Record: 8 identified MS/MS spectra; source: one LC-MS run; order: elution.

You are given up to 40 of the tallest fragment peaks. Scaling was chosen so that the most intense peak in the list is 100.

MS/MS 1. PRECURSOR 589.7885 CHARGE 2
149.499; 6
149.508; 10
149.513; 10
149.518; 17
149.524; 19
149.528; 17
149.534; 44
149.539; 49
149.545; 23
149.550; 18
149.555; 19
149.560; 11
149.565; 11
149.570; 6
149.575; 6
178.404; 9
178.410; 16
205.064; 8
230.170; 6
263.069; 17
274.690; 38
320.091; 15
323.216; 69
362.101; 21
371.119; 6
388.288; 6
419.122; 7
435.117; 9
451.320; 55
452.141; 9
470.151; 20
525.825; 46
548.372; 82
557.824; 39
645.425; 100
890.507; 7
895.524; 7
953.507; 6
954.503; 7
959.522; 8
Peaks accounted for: 645.425 (y(3)), 548.372 (y(2)), 451.320 (y(1)), 362.101 (b(3)), 470.151 (b(5)-CH4SO), 320.091 (int(DM[Oxidation]G)), 435.117 (int(DM[Oxidation]GD)), 419.122 (b(4))
Leading candidate: [Acetyl]-GDM[Oxidation]GDPPK[TMTpro]
Estimated confidence: high
Could also be: none in contention
Chemical formula: C43[13C]7H80N10[15N]2O18S
Precursor error: +1.2 ppm
Explained intensity: 35%

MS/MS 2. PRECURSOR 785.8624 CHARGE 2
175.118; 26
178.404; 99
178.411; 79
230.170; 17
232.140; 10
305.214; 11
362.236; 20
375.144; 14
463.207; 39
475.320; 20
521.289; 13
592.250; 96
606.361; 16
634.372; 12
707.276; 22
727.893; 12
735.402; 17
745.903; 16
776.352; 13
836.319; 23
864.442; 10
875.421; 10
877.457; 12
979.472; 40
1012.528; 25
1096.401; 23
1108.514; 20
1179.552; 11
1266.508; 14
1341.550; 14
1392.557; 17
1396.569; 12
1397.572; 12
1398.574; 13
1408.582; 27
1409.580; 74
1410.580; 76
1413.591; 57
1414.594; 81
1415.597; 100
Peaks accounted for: 592.250 (y(5)), 979.472 (b(6)), 463.207 (y(4)), 175.118 (y(1)), 836.319 (y(7)), 1096.401 (y(9)), 707.276 (y(6)), 362.236 (b(1)), 475.320 (b(2)), 1108.514 (b(7)), 735.402 (b(4)), 606.361 (b(3)), 375.144 (y(3)-NH3), 305.214 (intact tag), 1179.552 (b(8)), 864.442 (b(5)), 232.140 (y(2))
Leading candidate: [TMTpro]-GIMEEDEAC[Carbamidomethyl]GR
Estimated confidence: high
Could also be: none in contention
Chemical formula: C56[13C]7H104N16[15N]2O24S2
Precursor error: +0.9 ppm
Explained intensity: 34%

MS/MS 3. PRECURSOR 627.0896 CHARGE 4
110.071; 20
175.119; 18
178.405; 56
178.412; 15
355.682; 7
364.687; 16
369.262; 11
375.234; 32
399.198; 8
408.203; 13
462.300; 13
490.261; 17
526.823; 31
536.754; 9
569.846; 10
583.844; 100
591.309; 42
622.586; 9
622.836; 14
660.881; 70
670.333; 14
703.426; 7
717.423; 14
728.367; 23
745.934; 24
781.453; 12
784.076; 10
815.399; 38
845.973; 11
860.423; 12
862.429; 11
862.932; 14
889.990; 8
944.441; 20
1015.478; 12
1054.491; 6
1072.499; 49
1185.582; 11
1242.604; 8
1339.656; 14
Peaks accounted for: 583.844 (b(4)++), 660.881 (b(6)++), 1072.499 (y(10)), 591.309 (y(5)), 815.399 (y(7)), 375.234 (y(3)), 526.823 (b(3)++), 745.934 (b(8)++), 728.367 (y(6)), 944.441 (y(8)), 110.071 (imm H), 175.119 (y(1)), 490.261 (y(4)), 364.687 (y(6)++), 670.333 (y(13)++), 717.423 (b(7)++), 1339.656 (y(13)), 622.836 (parent-NH3++++), 462.300 (b(2)++), 408.203 (y(7)++), 781.453 (b(9)++), 1015.478 (y(9)), 1185.582 (y(11)), 369.262 (b(1)++), 845.973 (b(10)++), 622.586 (parent-H2O++++), 536.754 (y(10)++), 1242.604 (y(12)), 399.198 (y(7)-H2O++), 355.682 (y(6)-H2O++), 1054.491 (y(10)-H2O)
Leading candidate: [TMTpro]-K[TMTpro]WENPGLGAESHTDSLR
Estimated confidence: high
Could also be: none in contention
Chemical formula: C97[13C]14H175N27[15N]4O34
Precursor error: +1.0 ppm
Explained intensity: 83%

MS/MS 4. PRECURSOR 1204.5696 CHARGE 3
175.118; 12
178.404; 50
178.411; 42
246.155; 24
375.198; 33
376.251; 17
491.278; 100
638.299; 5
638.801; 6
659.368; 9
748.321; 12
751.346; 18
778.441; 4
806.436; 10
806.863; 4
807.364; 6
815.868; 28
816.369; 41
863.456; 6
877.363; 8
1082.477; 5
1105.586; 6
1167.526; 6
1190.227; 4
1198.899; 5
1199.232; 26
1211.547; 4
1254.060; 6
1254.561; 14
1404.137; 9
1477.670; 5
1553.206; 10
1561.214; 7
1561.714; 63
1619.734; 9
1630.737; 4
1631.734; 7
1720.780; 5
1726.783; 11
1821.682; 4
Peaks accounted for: 491.278 (b(2)), 816.369 (y(14)++ isotope), 375.198 (y(3)), 815.868 (y(14)++), 246.155 (y(2)), 751.346 (y(13)++), 376.251 (b(1)), 1254.561 (y(24)++ isotope), 175.118 (y(1)), 748.321 (y(7)), 806.436 (b(5)), 659.368 (b(4)), 877.363 (y(8)), 1631.734 (y(14) isotope), 1561.214 (y(30)++), 863.456 (b(6)), 1254.060 (y(24)++), 807.364 (y(14)-H2O++ isotope), 1105.586 (b(8)), 638.801 (y(11)++ isotope), 638.299 (y(11)++), 1198.899 (parent-NH3+++), 1630.737 (y(14)), 778.441 (a(5)), 806.863 (y(14)-H2O++)
Leading candidate: [TMTpro]-ADPAFGLESSGIAGTTSDEPERIEESGNDEAR
Estimated confidence: fairly high
Could also be: none in contention
Chemical formula: C143[13C]7H236N40[15N]2O61
Precursor error: +1.1 ppm
Explained intensity: 61%

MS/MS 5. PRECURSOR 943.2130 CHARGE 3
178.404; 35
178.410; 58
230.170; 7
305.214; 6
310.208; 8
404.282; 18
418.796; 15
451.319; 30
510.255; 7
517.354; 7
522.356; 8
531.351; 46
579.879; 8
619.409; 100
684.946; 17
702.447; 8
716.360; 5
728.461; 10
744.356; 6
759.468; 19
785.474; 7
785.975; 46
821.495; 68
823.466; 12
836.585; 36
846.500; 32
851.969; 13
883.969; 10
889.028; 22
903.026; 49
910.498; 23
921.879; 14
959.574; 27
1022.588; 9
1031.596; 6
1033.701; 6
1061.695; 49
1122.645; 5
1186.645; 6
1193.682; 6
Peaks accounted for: 619.409 (y(3)), 821.495 (b(10)++), 903.026 (b(11)++), 1061.695 (b(4)), 785.975 (b(9)++), 531.351 (b(4)++), 836.585 (b(2)), 846.500 (y(6)-CH4SO), 451.319 (y(1)), 959.574 (b(12)++), 910.498 (y(6)), 759.468 (y(5)-CH4SO), 404.282 (b(1)), 684.946 (b(7)++), 418.796 (b(2)++), 921.879 (parent-CH4SO+++), 851.969 (y(14)-CH4SO++), 823.466 (y(5)), 728.461 (b(8)++), 883.969 (y(14)++), 1022.588 (b(14)-H2O++), 522.356 (y(2)), 702.447 (y(4)-CH4SO), 579.879 (b(5)++), 310.208 (y(3)++), 510.255 (int(PPLSD)), 305.214 (intact tag), 1033.701 (a(4)), 1186.645 (y(8)), 1193.682 (y(9)-CH4SO), 1031.596 (b(14)++), 1122.645 (y(8)-CH4SO)
Leading candidate: [TMTpro]-VK[TMTpro]PQPPLSDAYLSGM[Oxidation]PAK[TMTpro]
Estimated confidence: high
Could also be: none in contention
Chemical formula: C110[13C]21H214N24[15N]6O35S
Precursor error: +1.3 ppm
Explained intensity: 83%

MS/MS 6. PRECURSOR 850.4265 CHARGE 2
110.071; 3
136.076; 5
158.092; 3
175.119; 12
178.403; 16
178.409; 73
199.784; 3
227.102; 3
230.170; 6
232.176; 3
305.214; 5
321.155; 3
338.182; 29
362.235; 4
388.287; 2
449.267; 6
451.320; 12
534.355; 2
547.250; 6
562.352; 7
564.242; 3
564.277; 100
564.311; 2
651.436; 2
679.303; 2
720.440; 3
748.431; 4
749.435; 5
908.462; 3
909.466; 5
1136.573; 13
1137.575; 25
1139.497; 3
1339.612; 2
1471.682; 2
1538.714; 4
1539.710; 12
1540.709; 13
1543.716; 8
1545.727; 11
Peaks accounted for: 564.277 (y(4)), 338.182 (y(2)), 1136.573 (b(7)), 175.119 (y(1)), 562.352 (b(3)), 547.250 (y(4)-NH3), 449.267 (b(2)), 305.214 (intact tag), 136.076 (imm Y), 362.235 (b(1)), 748.431 (b(4)), 158.092 (y(1)-NH3), 908.462 (b(5)), 227.102 (int(PE)), 321.155 (y(2)-NH3), 720.440 (a(4)), 534.355 (a(3)), 679.303 (y(5))
Leading candidate: [TMTpro]-GSLWC[Carbamidomethyl]IDPEYR
Estimated confidence: high
Could also be: none in contention
Chemical formula: C70[13C]7H115N17[15N]2O22S
Precursor error: +1.4 ppm
Explained intensity: 49%

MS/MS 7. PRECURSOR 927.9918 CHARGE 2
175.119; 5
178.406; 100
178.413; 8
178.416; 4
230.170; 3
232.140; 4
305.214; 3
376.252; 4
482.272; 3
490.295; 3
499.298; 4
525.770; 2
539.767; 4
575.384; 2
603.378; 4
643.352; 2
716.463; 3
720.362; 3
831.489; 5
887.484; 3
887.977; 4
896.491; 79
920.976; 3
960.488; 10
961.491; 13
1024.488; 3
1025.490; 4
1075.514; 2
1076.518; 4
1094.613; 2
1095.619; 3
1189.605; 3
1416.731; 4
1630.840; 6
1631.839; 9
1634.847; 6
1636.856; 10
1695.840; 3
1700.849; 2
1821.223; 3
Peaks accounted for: 960.488 (y(10)-CH4SO), 831.489 (b(5)), 175.119 (y(1)), 499.298 (y(5)), 603.378 (b(3)), 376.252 (b(1)), 490.295 (b(2)), 305.214 (intact tag), 482.272 (y(5)-NH3), 716.463 (b(4)), 1024.488 (y(10)), 1075.514 (y(11)-CH4SO), 575.384 (a(3)), 643.352 (y(7))
Leading candidate: [TMTpro]-ANLLDSM[Oxidation]FGSPGGLR
Estimated confidence: fairly high
Could also be: none in contention
Chemical formula: C74[13C]7H132N20[15N]2O25S
Precursor error: +3.2 ppm
Explained intensity: 16%

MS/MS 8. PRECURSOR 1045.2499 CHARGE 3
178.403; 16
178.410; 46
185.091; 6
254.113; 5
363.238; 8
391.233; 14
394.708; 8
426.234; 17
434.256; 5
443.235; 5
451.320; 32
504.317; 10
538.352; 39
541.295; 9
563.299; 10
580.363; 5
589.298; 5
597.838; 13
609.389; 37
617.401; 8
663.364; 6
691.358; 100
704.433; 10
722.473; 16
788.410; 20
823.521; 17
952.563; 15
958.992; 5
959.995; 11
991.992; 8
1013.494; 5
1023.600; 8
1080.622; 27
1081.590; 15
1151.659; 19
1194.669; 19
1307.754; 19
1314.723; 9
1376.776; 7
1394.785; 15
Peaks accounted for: 691.358 (b(3)), 538.352 (y(2)), 609.389 (y(3)), 451.320 (y(1)), 1080.622 (y(8)), 788.410 (b(4)), 1151.659 (y(9)), 1194.669 (b(8)), 1307.754 (b(9)), 426.234 (int(PSLQ)), 823.521 (y(5)), 722.473 (y(4)), 1394.785 (b(10)), 1081.590 (b(7)), 952.563 (y(6)), 391.233 (int(PPPV)), 504.317 (int(PPPVL)), 563.299 (b(2)), 1314.723 (y(10)), 1023.600 (y(7)), 617.401 (int(PPPVLL)), 1376.776 (b(10)-H2O), 185.091 (int(SP)), 663.364 (a(3)), 434.256 (b(1)), 589.298 (int(PSLQY))
Leading candidate: [TMTpro]-EEQPPPVLLSPSLQYAGAETLASK[TMTpro]
Estimated confidence: high
Could also be: none in contention
Chemical formula: C129[13C]14H231N29[15N]4O44
Precursor error: +2.4 ppm
Explained intensity: 76%

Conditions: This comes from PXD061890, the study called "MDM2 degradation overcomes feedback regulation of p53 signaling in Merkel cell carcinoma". organism=Homo sapiens. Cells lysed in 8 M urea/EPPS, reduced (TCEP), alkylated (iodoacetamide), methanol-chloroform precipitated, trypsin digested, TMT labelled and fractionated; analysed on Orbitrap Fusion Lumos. Protease used: trypsin. The measurements used Orbitrap Fusion Lumos as the mass spectrometer and HCD for fragmentation.